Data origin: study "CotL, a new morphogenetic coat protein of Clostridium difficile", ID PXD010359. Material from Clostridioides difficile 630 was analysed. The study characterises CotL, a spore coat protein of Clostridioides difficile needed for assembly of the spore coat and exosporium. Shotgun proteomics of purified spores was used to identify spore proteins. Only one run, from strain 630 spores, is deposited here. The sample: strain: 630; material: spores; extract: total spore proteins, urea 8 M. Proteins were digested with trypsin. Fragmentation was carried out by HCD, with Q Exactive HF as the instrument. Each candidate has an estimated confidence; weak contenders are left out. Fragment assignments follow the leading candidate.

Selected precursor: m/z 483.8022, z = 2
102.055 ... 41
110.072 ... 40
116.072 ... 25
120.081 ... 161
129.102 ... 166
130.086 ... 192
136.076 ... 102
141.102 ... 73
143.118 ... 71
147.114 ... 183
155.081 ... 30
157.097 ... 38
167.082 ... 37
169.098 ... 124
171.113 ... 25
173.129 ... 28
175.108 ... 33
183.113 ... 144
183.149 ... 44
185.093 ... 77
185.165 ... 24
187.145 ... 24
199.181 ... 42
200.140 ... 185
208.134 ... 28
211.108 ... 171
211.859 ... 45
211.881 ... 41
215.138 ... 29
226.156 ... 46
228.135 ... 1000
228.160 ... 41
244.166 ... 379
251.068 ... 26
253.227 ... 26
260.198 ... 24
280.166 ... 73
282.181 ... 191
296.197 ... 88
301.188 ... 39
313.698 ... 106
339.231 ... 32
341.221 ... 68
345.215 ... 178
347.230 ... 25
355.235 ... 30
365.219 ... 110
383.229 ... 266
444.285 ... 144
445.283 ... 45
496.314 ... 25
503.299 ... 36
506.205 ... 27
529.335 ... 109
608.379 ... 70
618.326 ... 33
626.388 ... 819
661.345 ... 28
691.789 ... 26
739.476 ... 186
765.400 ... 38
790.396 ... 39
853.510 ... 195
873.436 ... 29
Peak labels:
y1 +K 147.114
y2 +P 244.166
y3 +T 345.215
y5 +AI 529.335
y6 +P 626.388
y6^2 313.698
y7 +L 739.476
y8 +N 853.510
b2 +IN 228.135
b3 +L 341.221
y1-H2O 129.102
y1-NH3 130.086
y2-H2O 226.156
y6-H2O 608.379
b2-NH3 211.108
a2 200.140
int PA-CO 141.102
int PA 169.098
int IT-CO 187.145
int IT 215.138
int LPA 282.181
int PAIT 383.229
Proposed peptide: INLPAITPK
Match confidence: very strong
Chemical formula: C45H79N11O12; Explained intensity: 70%; From protein: Pyruvate kinase (pyk, Q180P2); Taxon: Clostridioides difficile